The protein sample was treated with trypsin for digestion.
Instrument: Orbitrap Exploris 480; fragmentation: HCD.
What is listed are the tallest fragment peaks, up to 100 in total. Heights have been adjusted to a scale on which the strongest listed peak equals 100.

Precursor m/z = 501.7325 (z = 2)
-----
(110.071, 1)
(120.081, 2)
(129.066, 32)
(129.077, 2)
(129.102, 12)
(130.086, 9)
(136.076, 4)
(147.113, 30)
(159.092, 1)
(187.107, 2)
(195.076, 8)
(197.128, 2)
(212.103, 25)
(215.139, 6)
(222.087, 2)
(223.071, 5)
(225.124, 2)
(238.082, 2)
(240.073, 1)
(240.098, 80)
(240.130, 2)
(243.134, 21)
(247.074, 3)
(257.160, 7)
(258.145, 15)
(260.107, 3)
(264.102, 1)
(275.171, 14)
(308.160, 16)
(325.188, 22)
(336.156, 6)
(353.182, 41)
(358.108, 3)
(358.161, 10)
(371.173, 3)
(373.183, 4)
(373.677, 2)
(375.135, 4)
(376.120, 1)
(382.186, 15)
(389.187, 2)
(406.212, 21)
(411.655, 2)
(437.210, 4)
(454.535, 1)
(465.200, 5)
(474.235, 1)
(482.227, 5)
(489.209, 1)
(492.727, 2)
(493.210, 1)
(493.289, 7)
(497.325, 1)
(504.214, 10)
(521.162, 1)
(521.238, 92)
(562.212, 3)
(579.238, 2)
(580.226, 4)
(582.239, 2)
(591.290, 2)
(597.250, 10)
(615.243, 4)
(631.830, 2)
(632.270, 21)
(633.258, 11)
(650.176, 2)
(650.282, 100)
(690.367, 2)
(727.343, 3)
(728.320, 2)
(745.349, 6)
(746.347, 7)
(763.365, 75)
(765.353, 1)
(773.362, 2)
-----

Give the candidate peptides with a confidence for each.
1. (-17.03)-QQLEDMQK | very high

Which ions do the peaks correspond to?
147.11,y1+
275.17,y2+
406.21,y3+
521.24,y4+
650.28,y5+
763.37,y6+
382.19,y6++
240.10,b2+
353.18,b3+
482.23,b4+
597.25,b5+
129.10,y1-H2O+
130.09,y1-NH3+
257.16,y2-H2O+
258.15,y2-NH3+
389.19,y3-NH3+
504.21,y4-NH3+
632.27,y5-H2O+
633.26,y5-NH3+
745.35,y6-H2O+
373.18,y6-H2O++
373.68,y6-NH3++
437.21,y7-H2O++
222.09,b2-H2O+
223.07,b2-NH3+
336.16,b3-NH3+
465.20,b4-NH3+
579.24,b5-H2O+
580.23,b5-NH3+
212.10,a2+
325.19,a3+
492.73,precursor-H2O++
215.14,internal LE-CO
225.12,internal LE-H2O
243.13,internal LE
247.07,internal DM
260.11,internal MQ
358.16,internal LED
375.14,internal DMQ

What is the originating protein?
Prospero homeobox protein 1 (Prox1, P48437), residues 241 to 248.

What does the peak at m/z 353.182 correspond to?
The ion b3+ gives the peak at m/z 353.182; it corresponds to the first 3 residues (QQL), charge 1+.

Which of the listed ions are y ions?
y1, y2, y3, y4, y5 and y6.

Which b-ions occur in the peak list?
b2, b3, b4 and b5.